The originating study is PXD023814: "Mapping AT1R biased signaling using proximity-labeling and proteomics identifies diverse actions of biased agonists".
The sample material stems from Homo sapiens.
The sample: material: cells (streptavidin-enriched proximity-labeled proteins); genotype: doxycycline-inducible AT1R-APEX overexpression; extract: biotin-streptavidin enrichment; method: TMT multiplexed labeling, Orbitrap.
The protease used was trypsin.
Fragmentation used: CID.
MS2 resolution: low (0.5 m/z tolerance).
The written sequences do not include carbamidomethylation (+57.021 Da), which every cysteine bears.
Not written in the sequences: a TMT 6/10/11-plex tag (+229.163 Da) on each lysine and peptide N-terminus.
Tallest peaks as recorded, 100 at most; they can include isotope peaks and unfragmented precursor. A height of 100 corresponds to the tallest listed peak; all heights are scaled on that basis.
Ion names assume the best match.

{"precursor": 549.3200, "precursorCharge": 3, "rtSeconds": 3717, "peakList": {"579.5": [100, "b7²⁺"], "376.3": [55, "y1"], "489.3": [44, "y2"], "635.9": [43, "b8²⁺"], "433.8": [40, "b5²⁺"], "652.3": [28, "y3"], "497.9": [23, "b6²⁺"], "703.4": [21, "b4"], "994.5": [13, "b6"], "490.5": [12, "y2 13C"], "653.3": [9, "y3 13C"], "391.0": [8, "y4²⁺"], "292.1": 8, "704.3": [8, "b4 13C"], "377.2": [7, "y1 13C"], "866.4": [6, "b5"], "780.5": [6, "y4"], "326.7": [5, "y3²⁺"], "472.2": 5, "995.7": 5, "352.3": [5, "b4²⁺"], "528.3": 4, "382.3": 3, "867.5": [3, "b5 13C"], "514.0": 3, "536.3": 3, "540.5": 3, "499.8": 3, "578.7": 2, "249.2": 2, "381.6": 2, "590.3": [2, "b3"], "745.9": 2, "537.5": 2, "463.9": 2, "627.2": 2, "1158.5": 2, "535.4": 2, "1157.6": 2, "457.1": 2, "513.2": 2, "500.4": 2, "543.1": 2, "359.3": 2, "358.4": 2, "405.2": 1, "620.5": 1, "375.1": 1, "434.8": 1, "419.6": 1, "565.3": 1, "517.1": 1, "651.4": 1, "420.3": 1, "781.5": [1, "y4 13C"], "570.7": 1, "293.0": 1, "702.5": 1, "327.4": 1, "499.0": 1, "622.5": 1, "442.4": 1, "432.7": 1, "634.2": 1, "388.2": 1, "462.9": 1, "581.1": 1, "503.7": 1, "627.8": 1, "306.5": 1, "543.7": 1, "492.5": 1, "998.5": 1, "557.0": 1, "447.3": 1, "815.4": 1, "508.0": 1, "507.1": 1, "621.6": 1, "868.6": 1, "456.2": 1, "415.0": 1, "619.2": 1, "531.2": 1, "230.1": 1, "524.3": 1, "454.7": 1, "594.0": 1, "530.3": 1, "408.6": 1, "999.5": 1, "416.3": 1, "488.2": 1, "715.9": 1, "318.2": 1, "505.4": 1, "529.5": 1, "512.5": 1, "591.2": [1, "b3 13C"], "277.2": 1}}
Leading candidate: SICLYQYLK, 0.99
Modified residues: only the fixed ones
Elemental formula: C71[13C]8H126N14[15N]2O19S
Monoisotopic mass: 1644.9315 Da
Error: +4.1 ppm
Cleavage: one end was not made by the enzyme